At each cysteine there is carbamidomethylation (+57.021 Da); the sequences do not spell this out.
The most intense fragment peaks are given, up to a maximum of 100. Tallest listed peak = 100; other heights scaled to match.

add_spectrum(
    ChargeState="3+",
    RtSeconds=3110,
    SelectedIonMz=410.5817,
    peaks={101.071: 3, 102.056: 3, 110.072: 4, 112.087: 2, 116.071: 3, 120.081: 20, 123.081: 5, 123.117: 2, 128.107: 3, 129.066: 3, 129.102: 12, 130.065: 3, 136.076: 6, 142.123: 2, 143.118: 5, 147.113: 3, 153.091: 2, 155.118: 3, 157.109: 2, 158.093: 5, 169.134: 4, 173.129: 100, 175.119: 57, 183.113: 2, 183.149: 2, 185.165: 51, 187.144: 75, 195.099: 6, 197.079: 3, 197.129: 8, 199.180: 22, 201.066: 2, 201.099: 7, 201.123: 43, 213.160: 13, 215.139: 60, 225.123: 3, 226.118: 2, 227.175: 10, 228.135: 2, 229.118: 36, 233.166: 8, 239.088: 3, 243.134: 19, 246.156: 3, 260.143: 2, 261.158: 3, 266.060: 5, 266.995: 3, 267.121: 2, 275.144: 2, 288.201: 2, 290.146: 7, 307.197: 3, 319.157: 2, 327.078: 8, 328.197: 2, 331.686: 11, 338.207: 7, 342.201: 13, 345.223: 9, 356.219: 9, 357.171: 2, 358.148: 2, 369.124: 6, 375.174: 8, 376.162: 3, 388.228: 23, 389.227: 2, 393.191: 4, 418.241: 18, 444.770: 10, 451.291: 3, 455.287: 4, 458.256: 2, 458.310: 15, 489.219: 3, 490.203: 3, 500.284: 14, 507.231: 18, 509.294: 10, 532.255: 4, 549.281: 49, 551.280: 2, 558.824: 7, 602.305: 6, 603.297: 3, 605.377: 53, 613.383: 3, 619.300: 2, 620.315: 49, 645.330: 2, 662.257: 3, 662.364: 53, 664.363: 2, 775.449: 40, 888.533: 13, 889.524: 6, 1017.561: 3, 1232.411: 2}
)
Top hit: IVEILLMKDR
Certainty: 0.99
Modified residues: none | Chemical formula: C55H100N14O15S | Precursor mass error: +1.6 ppm | Matched intensity: 36% | Cleavages seen: 9 of 9 | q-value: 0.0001
Peak labels: imm. E (102.056), imm. R-NH3 (112.087), y1-H2O+ (157.109), y1-NH3+ (158.093), y1+ (175.119), a2+ (185.165), b2+ (213.160), y4++ (275.144), y2+ (290.146), y5++ (331.686), int(EIL-H2O) (338.207), b3+ (342.201), int(EIL) (356.219), y6++ (388.228), y3+ (418.241), y7++ (444.770), b4+ (455.287), y8-H2O++ (500.284), y8++ (509.294), y4-NH3+ (532.255), y4+ (549.281), y9++ (558.824), y5+ (662.364), y6+ (775.449), y7+ (888.533)

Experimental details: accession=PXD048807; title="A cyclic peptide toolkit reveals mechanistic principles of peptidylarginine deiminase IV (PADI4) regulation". The material is from Mus musculus. Recorded for this sample: strain: E14 mouse embryonic stem cells; material: cell lysate; genotype: stable expression of human PADI4; extract: cyclic peptide pull-down. Proteins were proteolysed with trypsin. The instrument was Q Exactive, and the fragmentation method was HCD.